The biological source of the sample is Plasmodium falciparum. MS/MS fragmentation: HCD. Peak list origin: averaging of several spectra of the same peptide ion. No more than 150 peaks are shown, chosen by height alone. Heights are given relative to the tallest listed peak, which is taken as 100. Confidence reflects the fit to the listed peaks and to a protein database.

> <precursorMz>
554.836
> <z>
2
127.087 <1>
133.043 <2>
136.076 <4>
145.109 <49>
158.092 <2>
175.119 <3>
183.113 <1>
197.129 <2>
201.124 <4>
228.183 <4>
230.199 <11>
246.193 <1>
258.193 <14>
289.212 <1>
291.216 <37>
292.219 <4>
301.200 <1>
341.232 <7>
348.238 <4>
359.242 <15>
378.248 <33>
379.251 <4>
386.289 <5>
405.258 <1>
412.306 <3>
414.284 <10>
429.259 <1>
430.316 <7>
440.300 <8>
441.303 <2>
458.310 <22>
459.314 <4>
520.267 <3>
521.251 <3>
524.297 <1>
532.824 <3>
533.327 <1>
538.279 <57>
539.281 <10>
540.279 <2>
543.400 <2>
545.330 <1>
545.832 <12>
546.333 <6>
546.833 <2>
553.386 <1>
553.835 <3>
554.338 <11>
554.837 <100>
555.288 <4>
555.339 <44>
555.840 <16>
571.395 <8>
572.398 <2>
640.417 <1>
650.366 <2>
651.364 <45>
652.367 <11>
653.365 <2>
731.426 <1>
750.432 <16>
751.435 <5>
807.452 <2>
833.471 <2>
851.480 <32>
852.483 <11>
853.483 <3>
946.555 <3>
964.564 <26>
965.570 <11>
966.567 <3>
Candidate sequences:
1. [iTRAQ4plex]-LTVIC[Carbamidomethyl]SK[iTRAQ4plex], 0.99
Modified residues: an iTRAQ 4-plex tag on the N-terminus, carbamidomethylation on C5 and an iTRAQ 4-plex tag on K7
Theoretical neutral mass: 1107.6566 Da
Intensity explained: 84%
Stretches of unproven order: none
Ions assigned: 133.043 immonium C(cam); 145.109 cleaved tag; 183.113 int TV-H2O; 201.124 int TV; 230.199 a1; 258.193 b1; 291.216 y1; 292.219 y1 M+1; 341.232 b2-H2O; 359.242 b2; 378.248 y2; 379.251 y2 M+1; 430.316 a3; 440.300 b3-H2O; 441.303 b3-H2O M+1; 458.310 b3; 459.314 b3 M+1; 520.267 y3-H2O; 521.251 y3-NH3; 538.279 y3; 539.281 y3 M+1; 540.279 y3 M+2; 543.400 a4; 545.832 precursor-H2O^2; 546.333 precursor-H2O^2 M+1; 546.833 precursor-H2O^2 M+2; 554.837 precursor^2; 555.339 precursor^2 M+1; 555.840 precursor^2 M+2; 571.395 b4; 572.398 b4 M+1; 651.364 y4; 652.367 y4 M+1; 653.365 y4 M+2; 731.426 b5; 750.432 y5; 751.435 y5 M+1; 833.471 y6-H2O; 851.480 y6; 852.483 y6 M+1; 853.483 y6 M+2